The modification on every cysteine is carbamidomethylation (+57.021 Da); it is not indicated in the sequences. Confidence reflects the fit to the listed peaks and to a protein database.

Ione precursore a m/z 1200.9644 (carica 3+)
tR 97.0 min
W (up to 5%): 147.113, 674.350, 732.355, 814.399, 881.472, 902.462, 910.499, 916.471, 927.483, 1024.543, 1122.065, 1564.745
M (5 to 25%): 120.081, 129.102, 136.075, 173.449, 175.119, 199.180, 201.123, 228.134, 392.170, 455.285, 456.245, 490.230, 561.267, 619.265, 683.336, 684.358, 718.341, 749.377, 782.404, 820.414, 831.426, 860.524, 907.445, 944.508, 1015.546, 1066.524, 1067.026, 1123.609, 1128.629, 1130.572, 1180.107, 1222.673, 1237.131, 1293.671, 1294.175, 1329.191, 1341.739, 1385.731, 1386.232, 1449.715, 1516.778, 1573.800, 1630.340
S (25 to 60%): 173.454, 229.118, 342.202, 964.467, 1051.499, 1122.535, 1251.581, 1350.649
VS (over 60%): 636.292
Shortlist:
  VEIINDFLAINVKPGATIQDVVEASGSALPFGCR	99%
Mods: only the fixed ones; Formula: C160H258N42O50S; Calculated monoisotopic mass: 3599.8658 Da; Intensity explained: 82%; Neutral mass: 3599.871 Da; Order taken from the database: V1-E2, P14-Q19, P30-F31, G32-C33
Fragment annotation:
636.292 → y5
1051.499 → y10
229.118 → b2
964.467 → y9
342.202 → b3
1122.535 → y11
1251.581 → y12
1350.649 → y13
907.445 → y8
749.377 → y6
820.414 → y7
1294.175 → y25^2 iso1
1237.131 → y24^2
1386.232 → y27^2 iso1
1329.191 → y26^2
1067.026 → y21^2 iso1
1130.572 → y22^2
831.426 → b7
1015.546 → b9
175.119 → y1
684.358 → b6
1066.524 → y21^2
944.508 → b8
456.245 → internal IIND
1180.107 → y23^2
1293.671 → y25^2
1341.739 → b12
1573.800 → y30^2
1516.778 → y29^2
201.123 → a2
392.170 → y3
1449.715 → y14
619.265 → y5-17
490.230 → internal INDF
1385.731 → y27^2
120.081 → F immonium
1128.629 → b10
455.285 → b4
1630.340 → y31^2
228.134 → internal IN
1564.745 → y15
732.355 → y6-17
927.483 → b8-17
814.399 → b7-17
1122.065 → y22-17^2

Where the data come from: Organisms in this study: Sulfurospirillum multivorans and Sulfurospirillum cavolei NBRC 109482. Recorded for this sample: material: cells; extract: crude extract, short SDS gel cleanup. Cleaved with trypsin. Setup: Orbitrap Fusion, HCD.